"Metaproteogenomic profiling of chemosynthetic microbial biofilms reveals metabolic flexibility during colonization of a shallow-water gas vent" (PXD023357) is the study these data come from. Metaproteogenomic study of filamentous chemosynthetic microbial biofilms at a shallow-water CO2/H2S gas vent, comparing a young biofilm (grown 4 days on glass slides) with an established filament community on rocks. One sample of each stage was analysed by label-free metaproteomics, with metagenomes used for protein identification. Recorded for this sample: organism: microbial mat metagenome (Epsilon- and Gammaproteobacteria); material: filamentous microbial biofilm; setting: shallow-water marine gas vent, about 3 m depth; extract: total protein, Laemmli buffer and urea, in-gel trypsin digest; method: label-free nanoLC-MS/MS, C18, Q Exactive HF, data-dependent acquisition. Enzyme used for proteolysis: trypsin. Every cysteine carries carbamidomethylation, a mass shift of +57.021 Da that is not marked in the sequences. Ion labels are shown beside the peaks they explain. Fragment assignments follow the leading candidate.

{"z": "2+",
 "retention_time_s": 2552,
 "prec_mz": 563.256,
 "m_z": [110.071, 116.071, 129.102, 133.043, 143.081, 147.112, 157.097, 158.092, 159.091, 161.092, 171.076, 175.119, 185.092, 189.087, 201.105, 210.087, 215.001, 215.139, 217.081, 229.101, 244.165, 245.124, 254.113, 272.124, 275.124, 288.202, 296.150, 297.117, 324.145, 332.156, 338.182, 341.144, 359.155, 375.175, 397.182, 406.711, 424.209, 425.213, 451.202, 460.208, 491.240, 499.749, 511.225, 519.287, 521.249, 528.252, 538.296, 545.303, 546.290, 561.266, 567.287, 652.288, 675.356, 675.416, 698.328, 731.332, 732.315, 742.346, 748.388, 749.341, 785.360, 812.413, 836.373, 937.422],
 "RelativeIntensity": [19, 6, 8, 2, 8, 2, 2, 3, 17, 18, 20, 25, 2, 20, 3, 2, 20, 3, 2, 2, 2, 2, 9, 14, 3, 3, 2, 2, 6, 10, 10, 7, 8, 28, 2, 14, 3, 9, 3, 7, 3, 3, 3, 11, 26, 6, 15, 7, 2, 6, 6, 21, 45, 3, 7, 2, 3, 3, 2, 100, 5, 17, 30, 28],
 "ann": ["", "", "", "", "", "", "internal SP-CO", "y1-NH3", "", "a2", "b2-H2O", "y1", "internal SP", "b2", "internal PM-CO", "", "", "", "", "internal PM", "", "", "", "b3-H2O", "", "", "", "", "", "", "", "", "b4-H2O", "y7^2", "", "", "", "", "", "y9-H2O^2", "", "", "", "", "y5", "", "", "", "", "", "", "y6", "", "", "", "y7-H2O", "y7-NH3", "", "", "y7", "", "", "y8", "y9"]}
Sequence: TSTSPMGGTMR [0.99]
Modifications: none
Formula: C43H76N14O17S2
Calculated monoisotopic mass: 1124.4954 Da
Intensity explained: 53%
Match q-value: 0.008
Observed mass: 1124.497 Da